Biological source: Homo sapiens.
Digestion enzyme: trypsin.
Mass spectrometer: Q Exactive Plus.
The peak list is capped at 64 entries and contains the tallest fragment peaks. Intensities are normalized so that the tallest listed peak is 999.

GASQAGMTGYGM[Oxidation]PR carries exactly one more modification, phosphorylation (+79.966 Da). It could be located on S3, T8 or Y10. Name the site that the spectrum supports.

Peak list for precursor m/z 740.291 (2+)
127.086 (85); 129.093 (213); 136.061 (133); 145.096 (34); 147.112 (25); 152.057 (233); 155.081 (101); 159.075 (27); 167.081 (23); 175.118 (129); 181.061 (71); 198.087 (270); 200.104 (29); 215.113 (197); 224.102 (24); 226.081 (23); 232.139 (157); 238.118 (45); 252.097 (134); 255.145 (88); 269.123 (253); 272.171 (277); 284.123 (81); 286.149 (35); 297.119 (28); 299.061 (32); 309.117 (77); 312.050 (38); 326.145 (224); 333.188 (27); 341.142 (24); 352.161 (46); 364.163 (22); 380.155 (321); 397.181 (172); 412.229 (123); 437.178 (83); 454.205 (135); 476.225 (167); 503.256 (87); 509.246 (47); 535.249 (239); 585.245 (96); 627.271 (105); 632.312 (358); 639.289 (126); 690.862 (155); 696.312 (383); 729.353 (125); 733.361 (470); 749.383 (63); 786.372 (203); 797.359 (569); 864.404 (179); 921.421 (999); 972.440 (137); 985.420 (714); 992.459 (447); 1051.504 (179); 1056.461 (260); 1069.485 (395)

site: S3 | peptide: GAS[Phospho]QAGMTGYGM[Oxidation]PR. What is seen for y7 at 797.359, y9 at 985.420 and y10 at 1056.461 fits S3 and does not fit T8. ion(s): y6 at 696.312, y7 at 797.359 and y9 at 985.420 | fits: S3 | does not fit: Y10.

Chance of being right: 0.99
Marked peaks: 175.118 [y1], 272.171 [y2], 476.225 [y4], 639.289 [y5], 696.312 [y6], 797.359 [y7], 985.420 [y9], 1056.461 [y10], 255.145 [y2-NH3], 412.229 [y4-CH4SO], 632.312 [y6-CH4SO], 733.361 [y7-CH4SO], 864.404 [y8-CH4SO], 921.421 [y9-CH4SO], 992.459 [y10-CH4SO], 627.271 [y12-H3PO4²⁺], 198.087 [b3-H3PO4], 326.145 [b4-H3PO4], 397.181 [b5-H3PO4], 454.205 [b6-H3PO4], 585.245 [b7-H3PO4]